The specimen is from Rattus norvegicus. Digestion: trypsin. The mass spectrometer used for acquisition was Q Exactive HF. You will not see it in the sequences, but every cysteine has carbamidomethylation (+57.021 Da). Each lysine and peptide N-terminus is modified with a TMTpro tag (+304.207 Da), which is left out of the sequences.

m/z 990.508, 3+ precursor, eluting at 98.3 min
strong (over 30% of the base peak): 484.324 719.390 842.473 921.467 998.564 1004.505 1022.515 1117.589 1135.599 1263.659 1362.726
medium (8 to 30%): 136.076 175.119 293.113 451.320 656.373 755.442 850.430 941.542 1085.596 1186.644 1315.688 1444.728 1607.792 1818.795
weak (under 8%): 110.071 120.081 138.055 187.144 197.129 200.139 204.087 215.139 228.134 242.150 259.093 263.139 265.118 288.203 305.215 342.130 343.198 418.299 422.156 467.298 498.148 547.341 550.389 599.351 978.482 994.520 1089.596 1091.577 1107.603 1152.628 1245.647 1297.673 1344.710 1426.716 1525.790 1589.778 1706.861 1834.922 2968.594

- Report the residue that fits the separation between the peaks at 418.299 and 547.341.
  The gap equals 129.042 and corresponds to glutamate (E), which has a residue mass of 129.043.

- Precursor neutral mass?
  Using (m/z − 1.00728) × 3, the mass is 2968.502 Da.

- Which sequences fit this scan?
  LEGDMATIQVYEETSGVSVGDPVLR - confident

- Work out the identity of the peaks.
  136.076 → Imm-Y
175.119 → y1
187.144 → int. TI-CO
197.129 → int. PV
200.139 → int. QV-CO
215.139 → int. TI
228.134 → int. QV
242.150 → int. IQ
259.093 → int. EE
263.139 → int. VY
265.118 → int. YE-CO
288.203 → y2
293.113 → int. YE
305.215 → cleaved tag
343.198 → int. TIQ
418.299 → b1
422.156 → int. YEE
467.298 → y4-NH3
484.324 → y4
547.341 → b2
599.351 → y5
656.373 → y6
719.390 → b4
755.442 → y7
842.473 → y8
850.430 → b5
921.467 → b6
941.542 → y9
994.520 → a7
998.564 → y10
1004.505 → b7-H2O
1022.515 → b7
1085.596 → y11
1107.603 → a8
1117.589 → b8-H2O
1135.599 → b8
1186.644 → y12
1245.647 → b9-H2O
1263.659 → b9
1297.673 → y13-H2O
1315.688 → y13
1344.710 → b10-H2O
1362.726 → b10
1426.716 → y14-H2O
1444.728 → y14
1525.790 → b11
1589.778 → y15-H2O
1607.792 → y15
1706.861 → y16
1834.922 → y17

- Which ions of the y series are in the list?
  y1, y2, y4, y5, y6, y7, y8, y9, y10, y11, y12, y13, y14, y15, y16 and y17.

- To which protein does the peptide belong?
  V-type proton ATPase catalytic subunit A (Atp6v1a, A0A1W2Q641), residues 103 to 127.

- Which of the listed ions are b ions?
  b1, b2, b4, b5, b6, b7, b8, b9, b10 and b11.

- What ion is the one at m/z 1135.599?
  The ion observed at m/z 1135.599 is b8. It represents the first 8 residues (LEGDMATI), charge 1+.